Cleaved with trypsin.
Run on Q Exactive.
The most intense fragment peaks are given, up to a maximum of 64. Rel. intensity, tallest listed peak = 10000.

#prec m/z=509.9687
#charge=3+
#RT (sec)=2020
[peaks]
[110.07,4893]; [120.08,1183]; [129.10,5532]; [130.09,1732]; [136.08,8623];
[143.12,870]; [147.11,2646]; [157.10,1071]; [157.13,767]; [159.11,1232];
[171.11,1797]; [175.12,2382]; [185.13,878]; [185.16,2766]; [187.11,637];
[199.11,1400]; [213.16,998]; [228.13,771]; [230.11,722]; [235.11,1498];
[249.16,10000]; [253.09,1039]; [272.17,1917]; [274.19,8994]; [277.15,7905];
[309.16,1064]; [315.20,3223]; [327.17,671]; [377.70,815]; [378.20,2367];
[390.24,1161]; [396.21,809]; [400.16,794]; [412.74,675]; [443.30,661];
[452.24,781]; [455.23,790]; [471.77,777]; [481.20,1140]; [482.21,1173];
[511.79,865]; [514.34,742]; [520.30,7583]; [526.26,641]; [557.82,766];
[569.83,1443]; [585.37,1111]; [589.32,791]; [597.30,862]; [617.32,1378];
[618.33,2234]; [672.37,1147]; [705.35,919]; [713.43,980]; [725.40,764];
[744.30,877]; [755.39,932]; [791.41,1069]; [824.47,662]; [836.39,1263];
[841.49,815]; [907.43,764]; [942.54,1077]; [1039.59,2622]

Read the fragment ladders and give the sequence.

Charge 3+ and m/z 509.9687 put the neutral mass of the precursor at 1526.884 Da.

The y series goes from the C-terminus, and its starting value is water plus a proton (19.018):
y1 147.11: +128.09 = K
y3 315.20: +168.09 = a mass that would fit A + P
y4 443.30: +128.10 = K
y5 514.34: +71.04 = A
y6 585.37: +71.03 = A
y7 713.43: +128.06 = Q
y8 841.49: +128.06 = Q
y9 942.54: +101.05 = T
y10 1039.59: +97.05 = P
From the last y ion up to MH+: 488.30 = a stretch that the mass alone does not identify

Take a proton (1.007) as the start and read the b series from the N-terminus:
b2 277.15: +276.14 = a mass that would fit L/I + Y
b3 390.24: +113.09 = L/I

Across the two ladders, b 390.24 to the complement of y 1039.59: 99.07 = V

Combined: (276.14 Da)LVPTQQAAK(168.09 Da)K. These steps give only the mass of each gap. Mass does not tell L from I, so L stands for either.

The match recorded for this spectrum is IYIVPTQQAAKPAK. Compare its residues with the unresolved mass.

276.14 = IY (calculated 276.147)
168.09 = PA (calculated 168.090)
Total: 1526.882 Da calculated, 1526.884 Da from the precursor.

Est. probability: 99%
Peak labels:
129.10 y1-H2O
130.09 y1-NH3
136.08 Y immonium
147.11 y1
171.11 PT-CO internal
185.16 IV-CO internal
199.11 PT internal
213.16 IV internal
230.11 TQ internal
249.16 a2
277.15 b2
309.16 PTQ-H2O internal
315.20 y3
327.17 PTQ internal
390.24 b3
412.74 y8-NH3 2+
443.30 y4
455.23 PTQQ internal
471.77 y9 2+
511.79 y10-NH3 2+
514.34 y5
520.30 y10 2+
526.26 PTQQA internal
569.83 y11 2+
585.37 y6
597.30 PTQQAA internal
713.43 y7
824.47 y8-NH3
841.49 y8
942.54 y9
1039.59 y10